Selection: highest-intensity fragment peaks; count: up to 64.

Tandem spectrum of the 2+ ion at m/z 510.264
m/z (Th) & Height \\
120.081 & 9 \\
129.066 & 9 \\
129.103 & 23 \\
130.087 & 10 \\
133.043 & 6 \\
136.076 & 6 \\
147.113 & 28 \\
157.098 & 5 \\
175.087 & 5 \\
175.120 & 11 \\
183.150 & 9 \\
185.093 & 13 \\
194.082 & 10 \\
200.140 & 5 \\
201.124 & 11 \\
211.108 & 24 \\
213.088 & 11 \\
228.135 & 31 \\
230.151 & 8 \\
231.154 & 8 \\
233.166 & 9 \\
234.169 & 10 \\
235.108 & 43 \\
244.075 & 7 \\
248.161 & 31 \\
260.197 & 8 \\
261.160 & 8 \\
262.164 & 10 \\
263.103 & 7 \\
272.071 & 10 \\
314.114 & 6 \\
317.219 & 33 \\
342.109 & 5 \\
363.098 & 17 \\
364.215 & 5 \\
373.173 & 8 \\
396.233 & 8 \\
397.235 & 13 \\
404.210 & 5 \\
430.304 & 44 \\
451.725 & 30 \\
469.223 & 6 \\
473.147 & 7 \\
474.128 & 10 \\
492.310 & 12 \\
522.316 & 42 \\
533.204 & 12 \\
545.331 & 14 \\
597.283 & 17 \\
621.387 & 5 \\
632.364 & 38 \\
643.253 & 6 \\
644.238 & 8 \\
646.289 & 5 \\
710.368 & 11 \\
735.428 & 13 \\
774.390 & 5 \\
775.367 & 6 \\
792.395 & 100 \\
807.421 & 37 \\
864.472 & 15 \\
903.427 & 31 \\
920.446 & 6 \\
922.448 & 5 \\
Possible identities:
1) VQC[Carbamidomethyl]SDLGLK, secure, 99%
Formula: C42H74N12O15S; Theoretical neutral mass: 1018.5117 Da; Bonds covered: 8 of 8; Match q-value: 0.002; Protein match: Biglycan (BGN, P21810); Taxon: Homo sapiens; Neutral mass: 1018.513 Da; Termini: one end was not made by the enzyme
Peak labels: [(129.103, "y1-H2O"), (130.087, "y1-NH3"), (133.043, "immonium C(cam)"), (147.113, "y1"), (200.140, "a2"), (211.108, "b2-NH3"), (228.135, "b2"), (260.197, "y2"), (317.219, "y3"), (363.098, "int(C[Carbamidomethyl]SD)"), (373.173, "int(SDLG)"), (430.304, "y4"), (451.725, "y8-H2O++"), (545.331, "y5"), (632.364, "y6"), (774.390, "y7-H2O"), (775.367, "y7-NH3"), (792.395, "y7"), (903.427, "y8-NH3"), (920.446, "y8")]

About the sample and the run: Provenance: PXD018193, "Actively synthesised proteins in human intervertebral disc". This sample is of Homo sapiens origin. Conditions of this sample: material: annulus fibrosus; clinical group: adolescent idiopathic scoliosis (young, non-degenerated); treatment: ex vivo explant culture with heavy arginine and lysine in hypoxia (1% oxygen); time: 7 days; medium: arginine- and lysine-free alpha-MEM with 10% dialysed FBS, Arg6 and Lys4. Cleavage enzyme: trypsin. The fragmentation method was HCD, and the measurements were made on Orbitrap Fusion Lumos.